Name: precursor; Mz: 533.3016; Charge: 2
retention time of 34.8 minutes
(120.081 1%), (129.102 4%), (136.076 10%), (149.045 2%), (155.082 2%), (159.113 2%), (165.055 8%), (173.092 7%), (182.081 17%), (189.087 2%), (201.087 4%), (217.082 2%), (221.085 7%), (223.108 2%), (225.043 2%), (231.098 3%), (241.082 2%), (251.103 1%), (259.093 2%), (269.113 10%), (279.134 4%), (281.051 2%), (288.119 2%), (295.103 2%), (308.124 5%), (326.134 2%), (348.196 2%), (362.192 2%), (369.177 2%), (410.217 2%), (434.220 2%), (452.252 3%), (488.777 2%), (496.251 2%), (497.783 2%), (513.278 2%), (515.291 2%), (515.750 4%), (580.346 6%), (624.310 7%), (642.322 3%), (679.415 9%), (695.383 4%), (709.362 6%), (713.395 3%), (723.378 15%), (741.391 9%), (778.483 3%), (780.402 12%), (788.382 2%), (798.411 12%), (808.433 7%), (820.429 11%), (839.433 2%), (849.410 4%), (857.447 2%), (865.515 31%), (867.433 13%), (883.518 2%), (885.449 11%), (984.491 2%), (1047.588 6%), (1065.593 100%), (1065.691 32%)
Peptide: AESVVKKTGF (99%)
Mods: none
Theoretical neutral mass: 1064.5866 Da
Mass error: +1.9 ppm
Backbone bonds with an ion: 7 of 9
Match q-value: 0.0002
Source protein: Polyphosphoinositide phosphatase (FIG4, Q92562)
Location: 437-446
Interpreted peaks: 120.081 -> immonium F, 173.092 -> a2, 201.087 -> b2, 223.108 -> y2, 288.119 -> b3, 369.177 -> b4-H2O, 452.252 -> y4, 488.777 -> y9-H2O++, 497.783 -> y9++, 580.346 -> y5, 679.415 -> y6, 778.483 -> y7, 865.515 -> y8, 1065.593 -> precursor
Another precursor seems to contribute: EEVRQVGSY/2 at m/z 533.76, with 182.081 -> y1, 259.093 -> b2, 269.113 -> y2, 326.134 -> y3, 642.322 -> b5, 709.362 -> y6, 741.391 -> b6, 798.411 -> b7, 808.433 -> y7, 885.449 -> b8

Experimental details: Sample organism: Homo sapiens. Sample details: material: primary tumor tissue (colon); clinical group: colorectal signet ring cell carcinoma; extract: HLA class I peptides (W6/32 immunoprecipitation). No protease was added before measurement. Run on Orbitrap Ascend.